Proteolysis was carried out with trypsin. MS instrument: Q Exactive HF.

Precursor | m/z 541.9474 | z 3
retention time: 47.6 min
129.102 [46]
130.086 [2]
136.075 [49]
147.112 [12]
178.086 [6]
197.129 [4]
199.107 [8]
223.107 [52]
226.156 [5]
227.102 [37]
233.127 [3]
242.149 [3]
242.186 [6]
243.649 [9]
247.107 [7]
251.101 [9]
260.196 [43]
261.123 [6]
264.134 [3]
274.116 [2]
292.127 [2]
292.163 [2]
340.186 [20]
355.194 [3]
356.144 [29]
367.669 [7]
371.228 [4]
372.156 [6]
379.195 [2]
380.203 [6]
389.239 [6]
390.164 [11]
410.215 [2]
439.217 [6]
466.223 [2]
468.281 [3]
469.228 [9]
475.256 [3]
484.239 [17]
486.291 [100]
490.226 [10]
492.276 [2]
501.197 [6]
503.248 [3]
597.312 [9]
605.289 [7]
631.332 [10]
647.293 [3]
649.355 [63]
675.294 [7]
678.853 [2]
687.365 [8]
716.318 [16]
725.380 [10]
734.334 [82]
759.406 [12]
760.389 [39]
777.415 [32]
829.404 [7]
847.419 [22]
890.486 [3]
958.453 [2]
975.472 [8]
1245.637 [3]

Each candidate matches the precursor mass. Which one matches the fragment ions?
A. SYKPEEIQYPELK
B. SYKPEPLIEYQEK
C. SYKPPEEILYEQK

Option A. How many b and y ions does each candidate match? 17 for A, 6 for B and 5 for C.

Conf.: secure
Peak annotations:
* 147.112 = y_1
* 260.196 = y_2
* 389.239 = y_3
* 486.291 = y_4
* 243.649 = y_4^2
* 649.355 = y_5
* 777.415 = y_6
* 890.486 = y_7
* 1245.637 = y_10
* 687.365 = y_11^2
* 251.101 = b_2
* 379.195 = b_3
* 605.289 = b_5
* 734.334 = b_6
* 367.669 = b_6^2
* 847.419 = b_7
* 975.472 = b_8
* 129.102 = y_1-H2O
* 130.086 = y_1-NH3
* 242.186 = y_2-H2O
* 371.228 = y_3-H2O
* 468.281 = y_4-H2O
* 759.406 = y_6-H2O
* 760.389 = y_6-NH3
* 380.203 = y_6-H2O^2
* 678.853 = y_11-NH3^2
* 716.318 = b_6-H2O
* 829.404 = b_7-H2O
* 958.453 = b_8-NH3
* 223.107 = a_2
* 199.107 = internal-PE-CO
* 226.156 = internal-KP
* 227.102 = internal-PE
* 233.127 = internal-YP-CO
* 242.149 = internal-IQ
* 261.123 = internal-YP
* 264.134 = internal-QY-CO
* 292.127 = internal-QY
* 292.163 = internal-YK
* 340.186 = internal-PEL
* 355.194 = internal-KPE
* 356.144 = internal-PEE
* 372.156 = internal-YPE-H2O
* 390.164 = internal-YPE
* 469.228 = internal-PEEI
* 484.239 = internal-KPEE
* 503.248 = internal-YPEL
* 136.075 = immonium Y